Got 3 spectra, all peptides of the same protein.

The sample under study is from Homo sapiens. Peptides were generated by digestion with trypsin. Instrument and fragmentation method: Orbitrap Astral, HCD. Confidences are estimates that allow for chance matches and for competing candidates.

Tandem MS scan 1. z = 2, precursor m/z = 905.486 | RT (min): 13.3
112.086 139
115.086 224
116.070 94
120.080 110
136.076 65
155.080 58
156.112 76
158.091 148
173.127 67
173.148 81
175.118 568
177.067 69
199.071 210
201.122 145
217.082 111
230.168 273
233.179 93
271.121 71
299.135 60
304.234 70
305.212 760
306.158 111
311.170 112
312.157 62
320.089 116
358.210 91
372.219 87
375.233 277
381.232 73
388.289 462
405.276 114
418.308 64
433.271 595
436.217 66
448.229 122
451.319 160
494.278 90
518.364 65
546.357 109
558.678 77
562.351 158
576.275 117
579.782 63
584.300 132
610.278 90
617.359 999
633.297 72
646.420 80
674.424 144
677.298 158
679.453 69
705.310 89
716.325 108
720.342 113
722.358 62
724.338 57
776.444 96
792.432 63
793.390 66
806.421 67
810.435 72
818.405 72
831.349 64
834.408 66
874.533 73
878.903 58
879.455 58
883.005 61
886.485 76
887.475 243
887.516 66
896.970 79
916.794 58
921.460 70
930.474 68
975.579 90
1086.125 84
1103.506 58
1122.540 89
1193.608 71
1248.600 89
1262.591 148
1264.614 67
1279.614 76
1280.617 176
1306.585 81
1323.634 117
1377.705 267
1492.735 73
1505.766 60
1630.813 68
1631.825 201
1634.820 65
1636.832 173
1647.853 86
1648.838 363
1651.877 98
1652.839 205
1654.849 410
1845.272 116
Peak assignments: 175.118 [y_1], 375.233 [y_3], 617.359 [y_5], 1264.614 [y_11], 1377.705 [y_12], 433.271 [b_1], 546.357 [b_2], 874.533 [b_5], 975.579 [b_6], 1193.608 [b_8], 158.091 [y_1-17], 358.210 [y_3-17], 405.276 [a_1], 518.364 [a_2], 646.420 [a_3], 896.970 [precursor-17^2], 320.089 [TCD internal], 112.086 [immonium R-17], 305.212 [whole tag]
Proposed sequence: (+304.21)-QLQSLTCDLESLR
Reliability: firm, 99%

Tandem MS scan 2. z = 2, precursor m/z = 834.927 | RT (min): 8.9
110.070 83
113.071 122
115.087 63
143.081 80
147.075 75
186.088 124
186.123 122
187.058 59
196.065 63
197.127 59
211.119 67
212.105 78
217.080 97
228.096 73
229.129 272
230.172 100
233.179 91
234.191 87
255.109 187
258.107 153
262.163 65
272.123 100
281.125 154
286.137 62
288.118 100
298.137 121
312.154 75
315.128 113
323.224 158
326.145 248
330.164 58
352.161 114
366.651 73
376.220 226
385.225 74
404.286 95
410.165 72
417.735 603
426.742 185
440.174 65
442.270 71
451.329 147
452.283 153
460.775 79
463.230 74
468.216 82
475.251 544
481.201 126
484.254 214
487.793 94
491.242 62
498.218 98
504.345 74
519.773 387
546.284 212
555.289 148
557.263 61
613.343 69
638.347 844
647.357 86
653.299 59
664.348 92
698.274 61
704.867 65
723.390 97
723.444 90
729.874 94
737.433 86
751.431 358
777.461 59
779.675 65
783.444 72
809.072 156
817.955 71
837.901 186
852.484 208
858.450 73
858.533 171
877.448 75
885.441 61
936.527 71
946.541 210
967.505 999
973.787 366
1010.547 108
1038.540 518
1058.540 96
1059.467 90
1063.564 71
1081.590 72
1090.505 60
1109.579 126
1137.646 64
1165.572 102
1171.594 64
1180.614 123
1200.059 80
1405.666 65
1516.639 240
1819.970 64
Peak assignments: 452.283 [b_1], 638.347 [b_3], 751.431 [b_4], 852.484 [b_5], 967.505 [b_6], 1038.540 [b_7], 1109.579 [b_8], 1180.614 [b_9], 315.128 [y_3-18], 1010.547 [a_7], 1081.590 [a_8], 258.107 [DAA internal], 288.118 [TDA internal], 312.154 [DLT-18 internal], 330.164 [DLT internal]
Proposed sequence: (+304.21)-FADLTDAAARNAE
Reliability: firm, 99%

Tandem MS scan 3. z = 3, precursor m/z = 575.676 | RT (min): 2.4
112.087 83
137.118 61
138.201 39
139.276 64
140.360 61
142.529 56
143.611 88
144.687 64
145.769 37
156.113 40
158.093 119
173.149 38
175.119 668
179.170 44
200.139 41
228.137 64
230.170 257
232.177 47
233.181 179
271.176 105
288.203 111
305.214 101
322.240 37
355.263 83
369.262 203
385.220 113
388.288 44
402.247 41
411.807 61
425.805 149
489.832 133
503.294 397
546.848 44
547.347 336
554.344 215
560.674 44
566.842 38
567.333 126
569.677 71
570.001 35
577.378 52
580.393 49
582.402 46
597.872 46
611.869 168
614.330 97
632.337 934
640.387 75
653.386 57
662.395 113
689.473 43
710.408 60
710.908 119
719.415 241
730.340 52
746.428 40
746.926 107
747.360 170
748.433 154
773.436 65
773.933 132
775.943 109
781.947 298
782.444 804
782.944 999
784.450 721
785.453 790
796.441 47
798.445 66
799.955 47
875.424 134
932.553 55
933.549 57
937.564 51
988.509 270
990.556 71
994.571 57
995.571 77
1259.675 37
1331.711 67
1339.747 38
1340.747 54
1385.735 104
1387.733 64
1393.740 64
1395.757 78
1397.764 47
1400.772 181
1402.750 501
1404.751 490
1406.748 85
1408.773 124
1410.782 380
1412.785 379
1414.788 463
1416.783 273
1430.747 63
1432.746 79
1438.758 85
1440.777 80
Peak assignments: 175.119 [y_1], 288.203 [y_2], 402.247 [y_3], 503.294 [y_4], 632.337 [y_5], 747.360 [y_6], 875.424 [y_7], 988.509 [y_8], 369.262 [b_1^2], 425.805 [b_2^2], 489.832 [b_3^2], 547.347 [b_4^2], 611.869 [b_5^2], 662.395 [b_6^2], 719.415 [b_7^2], 158.093 [y_1-17], 271.176 [y_2-17], 385.220 [y_3-17], 614.330 [y_5-18], 730.340 [y_6-17], 653.386 [b_6-18^2], 710.408 [b_7-18^2], 710.908 [b_7-17^2], 569.677 [precursor-18^3], 570.001 [precursor-17^3], 112.087 [immonium R-17], 305.214 [whole tag]
Proposed sequence: (+304.21)-K(+304.21)LQDETNLR
Reliability: firm, 99%

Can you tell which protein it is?
Glial fibrillary acidic protein (GFAP, P14136).

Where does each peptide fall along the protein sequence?
KLQDETNLR (154-162), FADLTDAAARNAE (261-273), QLQSLTCDLESLR (288-300).

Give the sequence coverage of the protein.
Residues covered: 35; residues in the protein: 432; coverage: 8%.